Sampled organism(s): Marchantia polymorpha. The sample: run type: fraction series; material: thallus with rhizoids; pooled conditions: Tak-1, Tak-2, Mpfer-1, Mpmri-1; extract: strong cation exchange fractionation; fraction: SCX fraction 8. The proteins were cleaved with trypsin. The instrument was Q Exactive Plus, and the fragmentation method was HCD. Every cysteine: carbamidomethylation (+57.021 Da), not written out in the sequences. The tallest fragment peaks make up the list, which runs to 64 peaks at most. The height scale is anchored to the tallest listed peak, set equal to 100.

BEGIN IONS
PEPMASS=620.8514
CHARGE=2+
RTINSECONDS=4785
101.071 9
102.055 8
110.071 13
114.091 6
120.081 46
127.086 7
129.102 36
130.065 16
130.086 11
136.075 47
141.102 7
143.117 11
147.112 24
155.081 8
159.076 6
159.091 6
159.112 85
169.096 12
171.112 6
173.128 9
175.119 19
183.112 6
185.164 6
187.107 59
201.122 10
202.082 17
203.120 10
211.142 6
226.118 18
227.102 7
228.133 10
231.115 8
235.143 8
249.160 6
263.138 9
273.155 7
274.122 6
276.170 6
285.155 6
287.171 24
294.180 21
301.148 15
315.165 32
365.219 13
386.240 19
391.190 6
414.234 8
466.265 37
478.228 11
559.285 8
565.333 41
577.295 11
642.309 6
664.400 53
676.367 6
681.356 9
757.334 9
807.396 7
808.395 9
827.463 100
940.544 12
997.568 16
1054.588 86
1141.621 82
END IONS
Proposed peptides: {"VSGGLYVVTAFK": "99%"}
Formula: C59H93N13O16
Calculated monoisotopic mass: 1239.6863 Da
Error: +1.5 ppm
Bonds covered: 11 of 11
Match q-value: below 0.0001
Taxon: Marchantia polymorpha
Stretches of unproven order: none
Fragment ions:
147.112,y1 +K
294.180,y2 +F
365.219,y3 +A
466.265,y4 +T
565.333,y5 +V
664.400,y6 +V
827.463,y7 +Y
940.544,y8 +L
997.568,y9 +G
1054.588,y10 +G
1141.621,y11 +S
187.107,b2 +VS
301.148,b4 +GG
414.234,b5 +L
577.295,b6 +Y
676.367,b7 +V
129.102,y1-H2O
130.086,y1-NH3
276.170,y2-H2O
169.096,b2-H2O
226.118,b3-H2O
559.285,b6-H2O
159.112,a2
273.155,a4
386.240,a5
143.117,int(GL-CO)
171.112,int(GL)
173.128,int(VT-CO)
183.112,int(VT-H2O)
201.122,int(VT)
202.082,int(SGG)
228.133,int(GGL)
235.143,int(YV-CO)
263.138,int(YV)
315.165,int(SGGL)
120.081,immonium F
136.075,immonium Y